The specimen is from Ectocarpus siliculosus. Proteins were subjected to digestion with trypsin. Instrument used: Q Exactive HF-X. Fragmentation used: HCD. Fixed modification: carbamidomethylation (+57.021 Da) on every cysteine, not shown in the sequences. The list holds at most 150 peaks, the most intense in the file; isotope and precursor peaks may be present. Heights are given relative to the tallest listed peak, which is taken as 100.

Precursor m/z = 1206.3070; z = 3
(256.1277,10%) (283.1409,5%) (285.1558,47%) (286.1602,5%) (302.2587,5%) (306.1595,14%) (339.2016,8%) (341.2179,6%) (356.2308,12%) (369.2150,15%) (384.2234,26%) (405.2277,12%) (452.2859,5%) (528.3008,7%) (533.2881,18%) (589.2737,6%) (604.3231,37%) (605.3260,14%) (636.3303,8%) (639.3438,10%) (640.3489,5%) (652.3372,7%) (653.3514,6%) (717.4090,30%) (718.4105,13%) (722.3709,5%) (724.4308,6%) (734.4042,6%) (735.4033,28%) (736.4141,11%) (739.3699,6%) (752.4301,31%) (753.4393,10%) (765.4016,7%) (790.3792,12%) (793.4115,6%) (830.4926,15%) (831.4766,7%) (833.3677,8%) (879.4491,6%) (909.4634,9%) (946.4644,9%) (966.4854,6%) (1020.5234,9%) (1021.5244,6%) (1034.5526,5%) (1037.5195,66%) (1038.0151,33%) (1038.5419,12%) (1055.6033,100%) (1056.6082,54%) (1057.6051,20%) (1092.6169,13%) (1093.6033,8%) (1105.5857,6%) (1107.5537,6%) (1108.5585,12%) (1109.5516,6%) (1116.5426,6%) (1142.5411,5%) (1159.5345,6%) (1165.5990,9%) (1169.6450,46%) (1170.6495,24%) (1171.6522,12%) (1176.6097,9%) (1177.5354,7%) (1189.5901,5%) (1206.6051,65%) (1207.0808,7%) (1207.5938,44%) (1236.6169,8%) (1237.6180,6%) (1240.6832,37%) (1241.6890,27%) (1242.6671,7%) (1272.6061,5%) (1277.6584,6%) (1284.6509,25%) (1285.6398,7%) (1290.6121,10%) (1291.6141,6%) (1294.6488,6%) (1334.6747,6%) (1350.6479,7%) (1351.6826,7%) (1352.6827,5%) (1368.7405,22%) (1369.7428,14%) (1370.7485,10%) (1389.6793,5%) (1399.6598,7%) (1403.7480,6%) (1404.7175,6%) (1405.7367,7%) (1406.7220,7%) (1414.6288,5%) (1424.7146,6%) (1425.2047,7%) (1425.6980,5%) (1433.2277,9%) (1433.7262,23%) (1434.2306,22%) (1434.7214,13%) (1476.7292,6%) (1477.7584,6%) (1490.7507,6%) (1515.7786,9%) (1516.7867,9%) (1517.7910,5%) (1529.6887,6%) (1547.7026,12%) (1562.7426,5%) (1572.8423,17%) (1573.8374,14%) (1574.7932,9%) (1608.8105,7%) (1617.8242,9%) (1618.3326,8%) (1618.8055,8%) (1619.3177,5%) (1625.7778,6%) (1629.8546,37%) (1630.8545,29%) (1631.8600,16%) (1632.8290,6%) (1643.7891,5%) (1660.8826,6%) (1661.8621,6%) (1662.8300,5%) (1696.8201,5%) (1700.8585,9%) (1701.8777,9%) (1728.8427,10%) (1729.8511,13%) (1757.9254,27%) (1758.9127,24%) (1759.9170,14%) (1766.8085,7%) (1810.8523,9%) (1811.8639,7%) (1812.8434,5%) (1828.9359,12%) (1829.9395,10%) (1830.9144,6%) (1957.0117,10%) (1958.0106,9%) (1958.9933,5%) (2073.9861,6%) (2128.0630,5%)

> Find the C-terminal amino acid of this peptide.
Arginine (R).

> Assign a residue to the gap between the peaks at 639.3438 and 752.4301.
Spacing 113.0863 -> leucine or isoleucine (L/I), residue mass 113.0841.

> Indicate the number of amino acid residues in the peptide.
It has 39 residues.

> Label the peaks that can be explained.
306.1595 is y2 +MR, 405.2277 is y3 +V, 533.2881 is y4 +Q, 604.3231 is y5 +A, 717.4090 is y6 +L, 830.4926 is y7 +L, 1055.6033 is y9 +PQ, 528.3008 is y9^2, 1169.6450 is y10 +N, 1240.6832 is y11 +A, 1368.7405 is y12 +Q, 1572.8423 is y14 +GF, 1629.8546 is y15 +G, 1700.8585 is y16 +A, 1757.9254 is y17 +G, 879.4491 is y17^2, 1828.9359 is y18 +A, 1957.0117 is y20 +GA, 1433.2277 is y31^2, 285.1558 is b3 +NLG, 384.2234 is b4 +V, 639.3438 is b7 +PSA, 752.4301 is b8 +L, 1034.5526 is b11 +PGQ, 1105.5857 is b12 +A, 1403.7480 is b16, 1660.8826 is b19 +SGL, 1424.7146 is y31-NH3^2, 1608.8105 is y35-NH3^2, 735.4033 is b8-NH3, 831.4766 is b9-H2O, 356.2308 is a4, 724.4308 is a8, 256.1277 is PSA internal, 283.1409 is PGQ internal, 339.2016 is PQL internal, 369.2150 is PSAL internal, 452.2859 is PQLL internal, 286.1602 is b3 13C, 605.3260 is y5 13C, 640.3489 is b7 13C, 718.4105 is y6 13C, 753.4393 is b8 13C, 1056.6082 is y9 13C, 1057.6051 is y9 13C2, 1170.6495 is y10 13C, 1171.6522 is y10 13C2, 1241.6890 is y11 13C, 1369.7428 is y12 13C, 1370.7485 is y12 13C2, 1425.2047 is y31-NH3^2 13C, 1425.6980 is y31-NH3^2 13C2, 1433.7262 is y31^2 13C, 1434.2306 is y31^2 13C2, 1434.7214 is y31^2 13C3, 1573.8374 is y14 13C, 1630.8545 is y15 13C, 1631.8600 is y15 13C2, 1829.9395 is y18 13C, 1958.0106 is y20 13C

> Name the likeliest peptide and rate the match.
{"NLGVPSALPGQAAGGLSGLGAAGAGGFQANPQLLAQVMR": "99%"}

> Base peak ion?
You are looking at y9 at m/z 1055.6033, which corresponds to the last 9 residues (PQLLAQVMR), charge 1+.

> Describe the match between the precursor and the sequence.
Theoretical m/z = 1206.3054, thus error = +1.3 ppm.

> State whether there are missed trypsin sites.
It has none.

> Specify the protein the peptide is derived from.
Uncharacterized protein (Esi_0108_0018, D7FHG0), residues 144 to 182.